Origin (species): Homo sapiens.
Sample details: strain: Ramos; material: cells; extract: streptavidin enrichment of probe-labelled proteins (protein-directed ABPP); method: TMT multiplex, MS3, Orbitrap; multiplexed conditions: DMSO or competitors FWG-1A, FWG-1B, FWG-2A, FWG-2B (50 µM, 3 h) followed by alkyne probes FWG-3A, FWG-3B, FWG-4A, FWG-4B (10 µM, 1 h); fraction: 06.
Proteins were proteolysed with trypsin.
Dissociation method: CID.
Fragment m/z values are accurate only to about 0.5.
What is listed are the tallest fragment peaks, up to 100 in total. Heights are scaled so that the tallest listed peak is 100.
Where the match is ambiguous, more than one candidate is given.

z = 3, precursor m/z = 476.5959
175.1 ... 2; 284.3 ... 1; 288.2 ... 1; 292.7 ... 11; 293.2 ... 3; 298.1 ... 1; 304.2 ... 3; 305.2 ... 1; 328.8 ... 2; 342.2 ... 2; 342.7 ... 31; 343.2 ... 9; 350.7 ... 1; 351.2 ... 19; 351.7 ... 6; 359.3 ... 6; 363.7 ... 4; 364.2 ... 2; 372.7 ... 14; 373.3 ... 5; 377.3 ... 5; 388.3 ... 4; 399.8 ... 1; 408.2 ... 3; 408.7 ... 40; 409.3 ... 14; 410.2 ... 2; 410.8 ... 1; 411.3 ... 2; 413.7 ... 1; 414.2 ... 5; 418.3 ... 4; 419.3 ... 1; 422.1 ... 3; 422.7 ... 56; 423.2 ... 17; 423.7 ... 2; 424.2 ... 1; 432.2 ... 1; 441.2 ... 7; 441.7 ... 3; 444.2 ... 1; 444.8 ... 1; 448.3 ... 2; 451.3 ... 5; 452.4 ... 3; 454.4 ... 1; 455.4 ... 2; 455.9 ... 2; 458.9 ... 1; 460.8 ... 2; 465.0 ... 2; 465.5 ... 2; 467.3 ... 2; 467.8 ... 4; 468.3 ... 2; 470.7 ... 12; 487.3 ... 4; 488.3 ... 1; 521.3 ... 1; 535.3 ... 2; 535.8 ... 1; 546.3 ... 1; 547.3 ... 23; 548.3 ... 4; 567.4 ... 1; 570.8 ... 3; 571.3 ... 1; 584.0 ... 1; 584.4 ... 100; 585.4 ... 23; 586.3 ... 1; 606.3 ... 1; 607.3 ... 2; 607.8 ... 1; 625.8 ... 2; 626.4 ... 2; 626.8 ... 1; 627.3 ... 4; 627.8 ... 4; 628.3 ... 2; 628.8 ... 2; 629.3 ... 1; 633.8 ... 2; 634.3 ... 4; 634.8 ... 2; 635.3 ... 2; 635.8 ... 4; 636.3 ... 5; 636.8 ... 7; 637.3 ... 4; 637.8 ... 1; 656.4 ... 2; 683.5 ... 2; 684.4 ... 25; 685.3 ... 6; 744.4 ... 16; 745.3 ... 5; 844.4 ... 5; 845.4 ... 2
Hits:
1) [TMTpro]-LEHC[Carbamidomethyl]PQALR 99%
Formula: C55[13C]7H103N17[15N]2O17S
Theoretical neutral mass: 1426.7676 Da
Error: -1.2 ppm
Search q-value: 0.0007
Measured neutral mass: 1426.766 Da
Explained peaks: y5 at 584.4, b4(2+) at 422.7, b3(2+) at 342.7, b3 at 684.4, b2 at 547.3, y5 13C at 585.4, y6 at 744.4, y6(2+) at 372.7, prec-18(3+) at 470.7, y5(2+) at 292.7, y7(2+) at 441.2, b3 13C at 685.3, y3 at 359.3, b4 at 844.4, y6 13C at 745.3, b8(2+) at 627.3, b1 at 418.3, y4 at 487.3, b2 13C at 548.3, b7(2+) at 570.8, y1 at 175.1, a3 at 656.4, b4 13C at 845.4, b1 13C at 419.3, y4 13C at 488.3